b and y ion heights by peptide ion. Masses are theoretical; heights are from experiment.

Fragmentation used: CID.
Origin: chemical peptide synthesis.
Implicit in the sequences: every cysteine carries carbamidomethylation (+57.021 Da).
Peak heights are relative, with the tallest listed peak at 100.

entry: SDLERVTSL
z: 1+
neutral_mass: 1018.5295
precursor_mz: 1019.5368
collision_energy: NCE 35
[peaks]
{445.19, 1} (b4)
{575.35, 10} (y5)
{601.29, 6} (b5)
{700.36, 2} (b6)
{704.39, 7} (y6)
{801.41, 1} (b7)
{817.48, 100} (y7)
{888.44, 3} (b8)

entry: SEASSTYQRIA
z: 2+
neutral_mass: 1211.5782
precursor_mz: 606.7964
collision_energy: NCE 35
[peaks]
{203.14, 4} (y2)
{217.08, 18} (b2)
{288.12, 14} (b3)
{359.24, 30} (y3)
{375.15, 12} (b4)
{376.21, 1} (y6++)
{419.72, 2} (y7++)
{462.18, 4} (b5)
{463.24, 2} (y8++)
{487.30, 44} (y4)
{498.76, 23} (y9++)
{505.73, 88} (b9++)
{562.27, 100} (b10++)
{563.23, 52} (b6)
{650.36, 36} (y5)
{726.29, 6} (b7)
{751.41, 26} (y6)
{838.44, 28} (y7)
{854.35, 9} (b8)
{925.47, 24} (y8)
{996.51, 22} (y9)
{1010.45, 27} (b9)

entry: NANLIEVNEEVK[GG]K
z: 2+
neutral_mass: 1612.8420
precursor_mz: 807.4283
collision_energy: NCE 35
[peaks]
{300.13, 22} (b3)
{389.25, 10} (y2)
{413.21, 30} (b4)
{480.26, 2} (y7++)
{488.32, 8} (y3)
{526.30, 8} (b5)
{544.78, 5} (y8++)
{601.32, 3} (y9++)
{617.36, 14} (y4)
{655.34, 16} (b6)
{657.87, 14} (y10++)
{714.89, 22} (y11++)
{746.40, 18} (y5)
{750.41, 48} (y12++)
{754.41, 21} (b7)
{860.45, 50} (y6)
{868.45, 11} (b8)
{959.52, 35} (y7)
{997.49, 10} (b9)
{1088.56, 100} (y8)
{1126.54, 8} (b10)
{1201.64, 56} (y9)
{1225.61, 4} (b11)
{1314.73, 10} (y10)
{1467.74, 11} (b12)

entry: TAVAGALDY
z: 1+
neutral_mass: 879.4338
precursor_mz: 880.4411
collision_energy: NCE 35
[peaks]
{297.11, 2} (y2)
{343.20, 2} (b4)
{400.22, 4} (b5)
{410.19, 4} (y3)
{471.26, 27} (b6)
{481.23, 2} (y4)
{538.25, 13} (y5)
{584.34, 52} (b7)
{609.29, 39} (y6)
{699.37, 100} (b8)
{708.36, 23} (y7)

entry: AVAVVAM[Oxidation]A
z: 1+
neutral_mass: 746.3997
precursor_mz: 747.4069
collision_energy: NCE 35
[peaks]
{237.09, 5} (y2)
{242.15, 5} (b3)
{308.13, 12} (y3)
{341.22, 27} (b4)
{407.20, 30} (y4)
{440.29, 38} (b5)
{506.26, 19} (y5)
{511.32, 48} (b6)
{577.30, 22} (y6)
{658.36, 100} (b7)

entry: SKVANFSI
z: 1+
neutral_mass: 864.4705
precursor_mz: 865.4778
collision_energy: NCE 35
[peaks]
{315.20, 5} (b3)
{366.20, 6} (y3)
{386.24, 11} (b4)
{480.25, 3} (y4)
{500.28, 15} (b5)
{551.28, 12} (y5)
{647.35, 100} (b6)
{650.35, 15} (y6)
{734.38, 69} (b7)
{778.45, 2} (y7)

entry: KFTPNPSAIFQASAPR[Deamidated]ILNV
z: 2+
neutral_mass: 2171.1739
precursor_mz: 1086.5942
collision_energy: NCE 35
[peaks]
{345.21, 4} (y3)
{377.22, 10} (b3)
{458.30, 2} (y4)
{588.31, 14} (b5)
{695.36, 12} (b13++)
{700.90, 9} (y13++)
{712.44, 77} (y6)
{772.40, 6} (b7)
{779.41, 2} (b15++)
{783.47, 10} (y7)
{843.44, 11} (b8)
{849.96, 27} (y16++)
{857.95, 2} (b16++)
{870.50, 10} (y8)
{898.49, 10} (y17++)
{914.49, 24} (b17++)
{941.54, 7} (y9)
{949.01, 22} (y18++)
{956.52, 47} (b9)
{971.03, 27} (b18++)
{1022.55, 2} (y19++)
{1028.05, 23} (b19++)
{1069.60, 41} (y10)
{1103.59, 8} (b10)
{1216.67, 16} (y11)
{1231.65, 23} (b11)
{1302.68, 22} (b12)
{1329.75, 3} (y12)
{1389.72, 14} (b13)
{1400.79, 6} (y13)
{1460.75, 100} (b14)
{1557.81, 6} (b15)
{1584.87, 71} (y15)
{1714.89, 4} (b16)
{1795.97, 11} (y17)
{1827.98, 11} (b17)
{1897.02, 13} (y18)

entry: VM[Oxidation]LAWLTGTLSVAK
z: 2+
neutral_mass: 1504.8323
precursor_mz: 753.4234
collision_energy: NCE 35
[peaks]
{218.15, 2} (y2)
{247.11, 12} (b2)
{317.22, 5} (y3)
{338.21, 2} (y7++)
{360.20, 24} (b3)
{404.25, 23} (y4)
{431.23, 29} (b4)
{517.33, 10} (y5)
{538.31, 2} (y10++)
{573.83, 2} (y11++)
{617.31, 46} (b5)
{618.38, 22} (y6)
{630.37, 5} (y12++)
{675.40, 62} (y7)
{703.89, 11} (y13++)
{730.40, 76} (b6)
{776.45, 89} (y8)
{831.44, 20} (b7)
{888.46, 8} (b8)
{889.54, 94} (y9)
{989.51, 5} (b9)
{1075.61, 100} (y10)
{1102.60, 9} (b10)
{1146.65, 42} (y11)
{1189.63, 5} (b11)
{1259.74, 48} (y12)
{1288.70, 4} (b12)
{1359.73, 7} (b13)

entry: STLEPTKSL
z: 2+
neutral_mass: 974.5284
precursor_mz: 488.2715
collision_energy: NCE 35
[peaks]
{189.09, 8} (b2)
{219.13, 11} (y2)
{302.17, 5} (b3)
{347.23, 3} (y3)
{394.23, 20} (y7++)
{422.72, 6} (b8++)
{431.21, 51} (b4)
{444.76, 2} (y8++)
{448.28, 1} (y4)
{528.27, 1} (b5)
{545.33, 100} (y5)
{629.31, 2} (b6)
{674.37, 28} (y6)
{757.41, 17} (b7)
{787.46, 23} (y7)
{844.44, 13} (b8)